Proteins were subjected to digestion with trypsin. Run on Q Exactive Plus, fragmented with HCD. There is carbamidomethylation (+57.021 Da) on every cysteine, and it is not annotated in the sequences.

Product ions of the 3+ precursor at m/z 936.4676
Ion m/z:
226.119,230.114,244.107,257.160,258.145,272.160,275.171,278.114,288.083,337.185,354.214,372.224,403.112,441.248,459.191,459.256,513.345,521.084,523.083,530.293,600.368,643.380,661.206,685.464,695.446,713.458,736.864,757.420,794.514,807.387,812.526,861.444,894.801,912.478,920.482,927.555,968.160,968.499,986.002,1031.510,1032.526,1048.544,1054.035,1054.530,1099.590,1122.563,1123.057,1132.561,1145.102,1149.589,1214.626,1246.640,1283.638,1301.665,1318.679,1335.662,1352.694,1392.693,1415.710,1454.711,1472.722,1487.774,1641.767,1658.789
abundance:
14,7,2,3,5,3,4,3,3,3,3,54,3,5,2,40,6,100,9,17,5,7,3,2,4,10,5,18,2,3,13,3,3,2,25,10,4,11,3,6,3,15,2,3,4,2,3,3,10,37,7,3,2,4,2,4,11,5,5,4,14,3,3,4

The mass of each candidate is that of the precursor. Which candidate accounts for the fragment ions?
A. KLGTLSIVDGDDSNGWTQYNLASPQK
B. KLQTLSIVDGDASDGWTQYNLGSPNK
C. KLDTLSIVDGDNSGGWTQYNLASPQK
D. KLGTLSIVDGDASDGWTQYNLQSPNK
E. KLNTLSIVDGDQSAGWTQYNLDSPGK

Option A, KLGTLSIVDGDDSNGWTQYNLASPQK.

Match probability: 99%
Fragment assignments:
y3: 372.224
y4: 459.256
y10: 1149.589
y8: 920.482
y7: 757.420
y5: 530.293
y9: 1048.544
internal PQ: 226.119
b15: 1472.722
b8: 812.526
b9: 927.555
b7: 713.458
internal TQ: 230.114
b12: 1214.626
y6: 643.380
b5: 513.345
y9-NH3: 1031.510
b15^2+: 736.864
b6: 600.368
y4-H2O: 441.248
y12: 1392.693
b14: 1415.710
y2-NH3: 258.145
b13: 1301.665
b15-H2O: 1454.711
y2: 275.171
y11: 1335.662
b16: 1658.789
b7-H2O: 695.446
b11: 1099.590
internal LGT: 272.160
y3-H2O: 354.214
y2-H2O: 257.160
b16-NH3: 1641.767
internal YN: 278.114
y10-NH3: 1132.561
internal DGDD: 403.112
internal DGD: 288.083
b13-H2O: 1283.638
b8-H2O: 794.514
internal GW: 244.107
a7: 685.464